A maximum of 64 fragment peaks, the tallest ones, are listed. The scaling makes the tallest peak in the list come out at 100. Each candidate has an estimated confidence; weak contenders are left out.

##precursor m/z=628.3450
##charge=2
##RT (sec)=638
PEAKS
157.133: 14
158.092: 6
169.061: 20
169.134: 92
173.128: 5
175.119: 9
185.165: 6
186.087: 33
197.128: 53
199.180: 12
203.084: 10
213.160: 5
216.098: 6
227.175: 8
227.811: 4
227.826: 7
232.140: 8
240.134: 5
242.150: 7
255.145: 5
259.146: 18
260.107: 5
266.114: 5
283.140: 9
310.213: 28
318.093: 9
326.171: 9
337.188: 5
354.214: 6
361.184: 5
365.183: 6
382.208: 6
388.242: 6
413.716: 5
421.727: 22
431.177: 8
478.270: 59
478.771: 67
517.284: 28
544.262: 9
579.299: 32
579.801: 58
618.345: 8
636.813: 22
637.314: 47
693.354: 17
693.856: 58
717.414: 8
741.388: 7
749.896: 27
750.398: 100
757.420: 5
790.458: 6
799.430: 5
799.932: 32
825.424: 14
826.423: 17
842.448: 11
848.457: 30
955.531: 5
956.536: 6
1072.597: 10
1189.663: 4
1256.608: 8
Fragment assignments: y1 at 175.12; b2 at 260.11; y1-NH3 at 158.09
Sequence: MQLLQPEIQR (0.45) / something else (0.55)
Measured neutral mass: 1254.675 Da
Looks chimeric with: ANPVLIDSDLPIDERGR (3+), giving b2 at 186.09; y2 at 232.14; b3 at 283.14; b4 at 382.21; y3 at 388.24; y4 at 517.28; y7 at 842.45; y8 at 955.53

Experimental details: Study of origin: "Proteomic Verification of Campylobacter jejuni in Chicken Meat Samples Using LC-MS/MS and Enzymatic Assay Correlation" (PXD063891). The sample: material: bacterial colonies isolated from retail chicken meat; medium: selective agar, microaerobic, 37 °C; extract: whole-cell lysate, in-gel trypsin digest. The enzyme used for digestion was trypsin. Analysis was carried out on Orbitrap Exploris 240.